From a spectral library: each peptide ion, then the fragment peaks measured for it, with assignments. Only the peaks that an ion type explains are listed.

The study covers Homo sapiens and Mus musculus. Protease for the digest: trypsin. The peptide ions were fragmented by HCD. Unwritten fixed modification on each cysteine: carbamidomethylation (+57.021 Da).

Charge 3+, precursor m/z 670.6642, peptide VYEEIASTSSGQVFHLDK
101.071	13	imm(Q)
102.056	11	imm(E)
110.072	27	imm(H)
120.081	24	imm(F)
129.102	20	y1-H2O
130.087	11	y1-NH3
136.076	100	imm(Y)
147.113	18	y1
235.144	40	a2
263.140	17	b2
375.221	5	y3
422.154	5	int YEE
512.278	6	y4
659.347	14	y5
736.866	4	y14-NH3 2+
745.389	4	y14 2+
792.380	5	b7
1030.517	4	y9
1117.567	6	y10
1218.632	4	y11
1305.626	11	y12
Certainty: 0.99

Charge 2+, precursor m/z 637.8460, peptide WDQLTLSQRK
101.071	37	imm(Q)
129.103	100	y1-H2O
129.112	4	imm(R)
130.087	21	y1-NH3
147.113	27	y1
159.092	67	imm(W)
173.129	27	int LS-CO
201.124	18	int LS
244.092	15	int DQ
302.114	17	b2
413.142	13	b3-NH3
430.173	24	b3
478.288	7	y8-H2O 2+
478.782	20	y8-NH3 2+
487.293	10	y8 2+
518.306	27	y4
544.807	9	y9 2+
629.330	11	parent-NH3 2+
631.390	24	y5
732.435	65	y6
845.527	32	y7
973.582	18	y8
1088.604	22	y9
Certainty: 0.99

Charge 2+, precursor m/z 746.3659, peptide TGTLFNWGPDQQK
120.081	19	imm(F)
129.102	11	y1-H2O
130.086	9	y1-NH3
131.082	4	a2
147.113	15	y1
159.076	21	b2
159.091	6	imm(W)
187.144	12	int TL-CO
197.129	4	int TL-H2O
215.139	9	int TL
232.129	7	a3
233.165	7	int LF-CO
242.114	47	b3-H2O
257.161	7	y2-H2O
258.145	11	y2-NH3
260.124	60	b3
261.160	6	int LF
262.118	7	int FN
270.108	4	int GPD
275.171	10	y2
341.146	7	int PDQ
345.213	8	a4
355.198	24	b4-H2O
373.208	10	b4
375.204	4	int LFN
385.219	12	y3-H2O
386.203	18	y3-NH3
398.166	7	int GPDQ
403.231	14	y3
492.282	5	a5
502.266	9	b5-H2O
518.257	5	y4
520.279	5	b5
598.289	5	y5-NH3
615.310	39	y5
617.297	9	b6-NH3
654.323	4	y6-H2O
655.307	9	y6-NH3
672.331	100	y6
803.376	4	b7-NH3
841.386	6	y7-NH3
858.410	49	y7
860.399	6	b8-NH3
955.427	13	y8-NH3
972.453	46	y8
1102.497	7	y9-NH3
1119.522	45	y9
1232.608	8	y10
Certainty: 0.99

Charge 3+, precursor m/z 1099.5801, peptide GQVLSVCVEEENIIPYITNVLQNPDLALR
136.076	13	imm(Y)
175.119	28	y1
186.088	45	b2
186.123	10	int NV-CO
214.119	9	int NV
216.098	13	int TN
233.129	36	int PY-CO
261.123	63	int PY
285.156	50	b3
288.203	15	y2
315.168	13	int TNV
359.240	21	y3
374.207	30	int IPY
398.240	13	b4
453.245	18	int LQNP
472.324	37	y4
475.256	15	int PYIT
566.330	13	b6-H2O
584.345	11	b6
589.297	18	int PYITN
684.404	70	y6
688.366	39	int PYITNV
798.446	68	y7
863.978	15	y15 2+
909.478	12	y8-NH3
926.508	61	y8
1039.591	100	y9
1138.667	22	y10
1252.703	25	y11
1344.611	15	b12
1353.750	45	y12
1457.690	17	b13
1466.844	12	y13
1709.933	10	y15-NH3
1726.953	63	y15
Certainty: 0.99